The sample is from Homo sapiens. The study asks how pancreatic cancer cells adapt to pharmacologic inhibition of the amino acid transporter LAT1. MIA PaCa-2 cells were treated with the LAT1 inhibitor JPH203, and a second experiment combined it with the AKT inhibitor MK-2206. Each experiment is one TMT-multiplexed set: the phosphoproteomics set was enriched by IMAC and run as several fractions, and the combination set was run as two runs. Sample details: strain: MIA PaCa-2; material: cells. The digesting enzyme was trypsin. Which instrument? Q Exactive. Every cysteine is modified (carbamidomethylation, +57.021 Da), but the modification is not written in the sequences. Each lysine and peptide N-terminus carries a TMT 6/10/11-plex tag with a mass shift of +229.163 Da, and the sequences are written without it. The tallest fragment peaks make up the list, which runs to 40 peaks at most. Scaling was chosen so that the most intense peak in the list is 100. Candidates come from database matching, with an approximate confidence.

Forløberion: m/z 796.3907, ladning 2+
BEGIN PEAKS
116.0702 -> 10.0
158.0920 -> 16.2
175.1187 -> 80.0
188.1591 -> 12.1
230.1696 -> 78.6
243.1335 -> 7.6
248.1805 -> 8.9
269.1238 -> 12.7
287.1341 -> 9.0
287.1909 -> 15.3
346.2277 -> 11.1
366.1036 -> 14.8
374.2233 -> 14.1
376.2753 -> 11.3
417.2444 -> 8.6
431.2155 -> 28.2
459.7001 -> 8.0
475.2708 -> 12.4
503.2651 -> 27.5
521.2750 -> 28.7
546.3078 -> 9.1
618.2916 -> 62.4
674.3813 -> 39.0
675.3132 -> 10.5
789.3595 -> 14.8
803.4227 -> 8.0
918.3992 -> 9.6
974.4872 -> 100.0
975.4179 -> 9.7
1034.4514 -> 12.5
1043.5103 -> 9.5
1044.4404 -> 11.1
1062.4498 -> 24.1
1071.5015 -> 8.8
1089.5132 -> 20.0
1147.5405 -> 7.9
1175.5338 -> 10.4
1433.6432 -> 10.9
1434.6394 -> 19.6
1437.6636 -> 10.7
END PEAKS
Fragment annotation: 158.0920 -> y(1)-NH3, 175.1187 -> y(1), 230.1696 -> whole tag, 243.1335 -> internal-LE, 287.1341 -> y(2)-NH3, 287.1909 -> b(1), 346.2277 -> a(2), 374.2233 -> b(2), 417.2444 -> y(3), 475.2708 -> a(3), 503.2651 -> b(3), 618.2916 -> b(4), 674.3813 -> y(6), 675.3132 -> b(5), 789.3595 -> b(6), 803.4227 -> y(7), 918.3992 -> b(7), 974.4872 -> y(9), 975.4179 -> b(8), 1034.4514 -> a(9), 1044.4404 -> b(9)-H2O, 1062.4498 -> b(9), 1071.5015 -> y(10)-H2O, 1089.5132 -> y(10), 1147.5405 -> a(10), 1175.5338 -> b(10)
Top hit: GSEN(+0.98)GNEGSLLER
Reliability: very high, 99%
Close rivals: -
Calculated monoisotopic mass: 1590.7688 Da
Error: -1.2 ppm
Explained intensity: 76%
Taxon: Homo sapiens
Residues the ladder does not order: L11-E12